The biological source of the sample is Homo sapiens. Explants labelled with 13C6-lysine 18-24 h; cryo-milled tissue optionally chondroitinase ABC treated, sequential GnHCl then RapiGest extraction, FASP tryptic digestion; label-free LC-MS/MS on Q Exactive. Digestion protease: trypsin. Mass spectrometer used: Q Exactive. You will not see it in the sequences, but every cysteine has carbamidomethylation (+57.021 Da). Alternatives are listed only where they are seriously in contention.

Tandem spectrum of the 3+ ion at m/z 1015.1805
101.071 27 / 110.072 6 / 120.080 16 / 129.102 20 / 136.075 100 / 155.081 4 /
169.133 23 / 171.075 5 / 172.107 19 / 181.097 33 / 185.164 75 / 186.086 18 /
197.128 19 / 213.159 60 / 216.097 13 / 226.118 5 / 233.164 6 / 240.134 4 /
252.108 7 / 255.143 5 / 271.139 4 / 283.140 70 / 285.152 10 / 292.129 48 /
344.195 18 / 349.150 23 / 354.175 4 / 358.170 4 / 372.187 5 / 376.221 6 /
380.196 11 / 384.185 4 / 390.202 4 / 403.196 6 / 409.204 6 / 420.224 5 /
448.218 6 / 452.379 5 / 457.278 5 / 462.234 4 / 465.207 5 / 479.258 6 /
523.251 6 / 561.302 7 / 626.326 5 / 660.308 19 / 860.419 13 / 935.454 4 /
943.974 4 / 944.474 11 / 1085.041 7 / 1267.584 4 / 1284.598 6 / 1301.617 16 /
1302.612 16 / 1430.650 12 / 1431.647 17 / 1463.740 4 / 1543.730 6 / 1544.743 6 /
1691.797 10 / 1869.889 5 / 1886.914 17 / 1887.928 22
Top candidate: VIYQGVNTPGQPVFLEGQQQSLHNKDF (highly likely, 90%)
Mods: none
Monoisotopic mass: 3042.5199 Da
Precursor error: -0.1 ppm
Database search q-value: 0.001
Stretches of unproven order: V1-I2, Q4-G5, V6-T8, P9-Q11, P12-F14, G17-Q20, S21-L22, K25-F27
Fragment annotation:
mz,ion
136.075,immonium Y
185.164,a2
283.140,int PGQ
213.159,b2
292.129,int YQ
101.071,immonium Q
349.150,int YQG
169.133,int PV-CO
1887.928,y16 isotope
197.128,int PV
660.308,y5
344.195,int PVF
186.086,int QG
1431.647,y12 isotope
1886.914,y16
120.080,immonium F
1302.612,y11 isotope
1301.617,y11
860.419,y7
216.097,int NT
1430.650,y12
285.152,int QGV
561.302,b5
252.108,int HN
1085.041,y19++
479.258,int PGQPV
376.221,b3
1544.743,y13 isotope
523.251,y4
1543.730,y13
448.218,int YQGV
1284.598,y11-NH3
409.204,y3
110.072,immonium H
226.118,int QP
457.278,int PVFL
626.326,int PGQPVF
372.187,int GVNT
1869.889,y16-NH3
271.139,int GVN
943.974,y16++
935.454,y16-NH3++
358.170,int NKD
462.234,int IYQG
384.185,int TPGQ
390.202,int FLE
1463.740,y26-H2O++
155.081,int PG